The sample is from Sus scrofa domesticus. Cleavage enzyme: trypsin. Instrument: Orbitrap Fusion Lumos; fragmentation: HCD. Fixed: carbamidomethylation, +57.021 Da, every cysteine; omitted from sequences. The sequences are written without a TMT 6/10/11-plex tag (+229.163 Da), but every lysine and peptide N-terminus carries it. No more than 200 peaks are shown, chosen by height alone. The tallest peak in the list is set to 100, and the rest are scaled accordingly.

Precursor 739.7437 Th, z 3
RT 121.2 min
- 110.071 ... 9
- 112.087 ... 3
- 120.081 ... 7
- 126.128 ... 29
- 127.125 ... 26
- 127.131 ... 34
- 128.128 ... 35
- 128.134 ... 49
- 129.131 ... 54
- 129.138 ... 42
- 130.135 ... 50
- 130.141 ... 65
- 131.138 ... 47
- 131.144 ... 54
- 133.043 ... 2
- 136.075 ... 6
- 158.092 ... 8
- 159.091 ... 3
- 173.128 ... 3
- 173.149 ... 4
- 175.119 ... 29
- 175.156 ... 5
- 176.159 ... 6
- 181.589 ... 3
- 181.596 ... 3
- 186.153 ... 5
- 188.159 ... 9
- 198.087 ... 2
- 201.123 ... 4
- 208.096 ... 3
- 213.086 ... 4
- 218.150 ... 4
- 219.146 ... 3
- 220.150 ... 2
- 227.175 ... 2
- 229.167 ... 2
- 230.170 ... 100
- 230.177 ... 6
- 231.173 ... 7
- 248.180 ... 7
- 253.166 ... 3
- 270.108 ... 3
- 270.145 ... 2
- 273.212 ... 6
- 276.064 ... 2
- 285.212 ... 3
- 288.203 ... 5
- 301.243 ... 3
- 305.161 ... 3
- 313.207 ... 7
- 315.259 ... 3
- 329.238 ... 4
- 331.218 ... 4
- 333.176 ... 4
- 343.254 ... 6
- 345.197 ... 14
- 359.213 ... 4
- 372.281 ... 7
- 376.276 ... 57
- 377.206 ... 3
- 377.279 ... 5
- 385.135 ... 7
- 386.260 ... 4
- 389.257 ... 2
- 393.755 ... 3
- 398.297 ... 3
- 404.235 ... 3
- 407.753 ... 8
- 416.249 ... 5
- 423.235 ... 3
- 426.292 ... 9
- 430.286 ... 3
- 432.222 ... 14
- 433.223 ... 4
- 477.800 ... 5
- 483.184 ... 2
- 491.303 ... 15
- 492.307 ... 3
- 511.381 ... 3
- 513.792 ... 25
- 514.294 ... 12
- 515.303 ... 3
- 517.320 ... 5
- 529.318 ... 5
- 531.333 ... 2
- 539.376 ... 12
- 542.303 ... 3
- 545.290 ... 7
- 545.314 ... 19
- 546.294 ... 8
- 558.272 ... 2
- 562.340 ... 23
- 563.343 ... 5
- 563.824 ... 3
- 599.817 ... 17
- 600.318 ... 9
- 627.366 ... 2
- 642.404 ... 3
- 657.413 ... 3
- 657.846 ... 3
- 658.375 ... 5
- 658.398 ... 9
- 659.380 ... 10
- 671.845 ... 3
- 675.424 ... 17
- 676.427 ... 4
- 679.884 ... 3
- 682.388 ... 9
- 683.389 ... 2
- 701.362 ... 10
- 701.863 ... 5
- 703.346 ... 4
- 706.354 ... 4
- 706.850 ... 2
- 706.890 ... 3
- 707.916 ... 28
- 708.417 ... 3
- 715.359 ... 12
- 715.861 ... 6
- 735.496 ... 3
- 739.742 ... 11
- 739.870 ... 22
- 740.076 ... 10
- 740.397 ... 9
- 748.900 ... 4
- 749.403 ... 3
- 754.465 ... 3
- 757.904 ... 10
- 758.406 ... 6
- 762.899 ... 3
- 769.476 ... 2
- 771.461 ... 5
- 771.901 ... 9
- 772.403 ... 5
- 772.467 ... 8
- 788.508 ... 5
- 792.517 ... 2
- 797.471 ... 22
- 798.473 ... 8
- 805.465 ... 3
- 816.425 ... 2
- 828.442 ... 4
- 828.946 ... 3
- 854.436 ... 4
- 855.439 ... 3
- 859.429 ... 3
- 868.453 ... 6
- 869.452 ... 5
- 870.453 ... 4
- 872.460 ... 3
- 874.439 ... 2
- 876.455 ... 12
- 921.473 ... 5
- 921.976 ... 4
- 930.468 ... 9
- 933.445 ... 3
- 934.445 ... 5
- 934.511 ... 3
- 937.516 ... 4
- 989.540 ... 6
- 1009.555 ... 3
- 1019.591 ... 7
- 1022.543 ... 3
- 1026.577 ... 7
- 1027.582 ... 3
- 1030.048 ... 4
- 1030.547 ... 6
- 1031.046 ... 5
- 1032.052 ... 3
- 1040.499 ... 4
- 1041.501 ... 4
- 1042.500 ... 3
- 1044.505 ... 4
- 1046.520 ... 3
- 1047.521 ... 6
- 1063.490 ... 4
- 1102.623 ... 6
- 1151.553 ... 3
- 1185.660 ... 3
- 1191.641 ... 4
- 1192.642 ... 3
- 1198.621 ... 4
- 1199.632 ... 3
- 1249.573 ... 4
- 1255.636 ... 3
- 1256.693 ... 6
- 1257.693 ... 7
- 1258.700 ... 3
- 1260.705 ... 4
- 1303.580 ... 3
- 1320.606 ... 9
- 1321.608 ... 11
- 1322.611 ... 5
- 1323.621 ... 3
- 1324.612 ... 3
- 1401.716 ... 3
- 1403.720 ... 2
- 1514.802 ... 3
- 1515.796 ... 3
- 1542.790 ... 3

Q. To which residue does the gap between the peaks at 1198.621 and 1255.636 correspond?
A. The observed gap, 57.015, agrees with the residue mass of glycine (G), 57.021.

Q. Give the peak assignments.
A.
376.276  y1
491.303  y2
562.340  y3
675.424  y4
788.508  y5
1019.591  y8
1191.641  y10
1403.720  y12
345.197  b1
545.314  b3
658.398  b4
407.753  b5(2+)
1026.577  b7
513.792  b7(2+)
542.303  b8(2+)
1198.621  b9
599.817  b9(2+)
1255.636  b10
671.845  b11(2+)
715.359  b12(2+)
1542.790  b13
771.901  b13(2+)
828.442  b14(2+)
921.473  b16(2+)
657.413  y4-H2O
797.471  b5-NH3
1009.555  b7-NH3
706.354  b12-H2O(2+)
762.899  b13-H2O(2+)
404.235  a2
517.320  a3
1514.802  a13
739.742  p(3+)
270.108  internal-PDG
385.135  internal-PDGD
112.087  immonium R-NH3
230.170  cleaved tag
126.128  reporter
127.125  reporter
127.131  reporter
128.128  reporter
128.134  reporter
129.131  reporter
129.138  reporter
130.135  reporter
130.141  reporter
131.138  reporter
131.144  reporter
231.173  cleaved tag isotope
377.279  y1 isotope
492.307  y2 isotope
514.294  b7(2+) isotope
563.343  y3 isotope
600.318  b9(2+) isotope
676.427  y4 isotope
706.850  b12-H2O(2+) isotope
715.861  b12(2+) isotope
740.076  p(3+) isotope
772.403  b13(2+) isotope
798.473  b5-NH3 isotope
828.946  b14(2+) isotope
921.976  b16(2+) isotope
1027.582  b7 isotope
1192.642  y10 isotope
1199.632  b9 isotope
1515.796  a13 isotope

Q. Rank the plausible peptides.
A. DSLLRPDGDGSSLLADK - near certain

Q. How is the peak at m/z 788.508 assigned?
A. Peak m/z 788.508 -> y5: the last 5 residues (LLADK), charge 1+.

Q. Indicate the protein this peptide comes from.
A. ARF like GTPase 6 interacting protein 6 (ARL6IP6, A0A8D1GCU6), residues 70 to 86.

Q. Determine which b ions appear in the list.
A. b1, b3, b4, b5, b7, b8, b9, b10, b11, b12, b13, b14 and b16.

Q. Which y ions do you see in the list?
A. y1, y2, y3, y4, y5, y8, y10 and y12.